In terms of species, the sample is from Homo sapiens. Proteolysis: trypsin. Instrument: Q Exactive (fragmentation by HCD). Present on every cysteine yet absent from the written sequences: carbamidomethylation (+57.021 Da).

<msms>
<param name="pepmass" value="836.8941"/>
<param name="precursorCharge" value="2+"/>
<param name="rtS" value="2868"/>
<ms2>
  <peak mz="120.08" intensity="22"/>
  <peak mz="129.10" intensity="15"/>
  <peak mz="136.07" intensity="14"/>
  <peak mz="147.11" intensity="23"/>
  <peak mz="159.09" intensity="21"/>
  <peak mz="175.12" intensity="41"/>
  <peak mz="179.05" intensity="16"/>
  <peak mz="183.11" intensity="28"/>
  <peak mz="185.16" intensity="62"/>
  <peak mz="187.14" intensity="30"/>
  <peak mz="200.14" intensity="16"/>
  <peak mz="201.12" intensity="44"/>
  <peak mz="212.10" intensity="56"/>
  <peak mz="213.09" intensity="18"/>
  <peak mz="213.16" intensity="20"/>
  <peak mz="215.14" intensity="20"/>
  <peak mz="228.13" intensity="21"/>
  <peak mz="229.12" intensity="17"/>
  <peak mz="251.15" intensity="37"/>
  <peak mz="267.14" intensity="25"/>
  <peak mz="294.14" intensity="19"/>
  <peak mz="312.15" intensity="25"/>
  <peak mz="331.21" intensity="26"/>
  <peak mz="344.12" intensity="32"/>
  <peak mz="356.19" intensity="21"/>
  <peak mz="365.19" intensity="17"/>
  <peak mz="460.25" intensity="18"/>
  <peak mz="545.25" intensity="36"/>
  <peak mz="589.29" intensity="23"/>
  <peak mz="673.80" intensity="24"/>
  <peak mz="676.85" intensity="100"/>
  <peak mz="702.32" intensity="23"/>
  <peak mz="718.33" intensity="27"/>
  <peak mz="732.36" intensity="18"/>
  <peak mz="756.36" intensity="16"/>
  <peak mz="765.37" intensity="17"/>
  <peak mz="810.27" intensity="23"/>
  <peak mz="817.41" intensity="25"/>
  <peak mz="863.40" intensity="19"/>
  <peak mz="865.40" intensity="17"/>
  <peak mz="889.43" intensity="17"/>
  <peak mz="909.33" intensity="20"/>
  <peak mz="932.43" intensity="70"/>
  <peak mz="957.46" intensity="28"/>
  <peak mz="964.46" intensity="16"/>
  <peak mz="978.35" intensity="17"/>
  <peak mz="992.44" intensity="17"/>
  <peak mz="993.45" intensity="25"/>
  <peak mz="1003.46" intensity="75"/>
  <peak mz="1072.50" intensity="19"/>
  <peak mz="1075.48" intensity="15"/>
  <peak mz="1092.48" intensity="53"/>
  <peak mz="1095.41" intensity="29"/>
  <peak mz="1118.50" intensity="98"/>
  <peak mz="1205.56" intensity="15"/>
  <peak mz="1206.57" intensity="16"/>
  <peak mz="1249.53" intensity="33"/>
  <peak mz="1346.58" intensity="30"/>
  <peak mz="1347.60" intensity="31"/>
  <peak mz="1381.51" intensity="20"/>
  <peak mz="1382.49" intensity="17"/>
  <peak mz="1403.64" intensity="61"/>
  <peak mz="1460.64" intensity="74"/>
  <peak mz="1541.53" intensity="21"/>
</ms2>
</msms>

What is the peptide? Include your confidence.
LVGGPMDAS(+27.99)VEEEGVR
Estimated confidence: fairly high, 90%

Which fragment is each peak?
1118.50 = y10 | 1003.46 = y9 | 1460.64 = y14 | 932.43 = y8 | 185.16 = a2 | 212.10 = GGP internal | 175.12 = y1 | 1249.53 = y11 | 344.12 = PMD internal | 1347.60 = y12 M+1 | 1346.58 = y12 | 718.33 = y6 | 331.21 = y3 | 817.41 = y7 | 673.80 = y12++ | 589.29 = y5 | 213.16 = b2 | 460.25 = y4

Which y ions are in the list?
y1, y3, y4, y5, y6, y7, y8, y9, y10, y11, y12 and y14.

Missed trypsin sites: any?
Zero missed sites.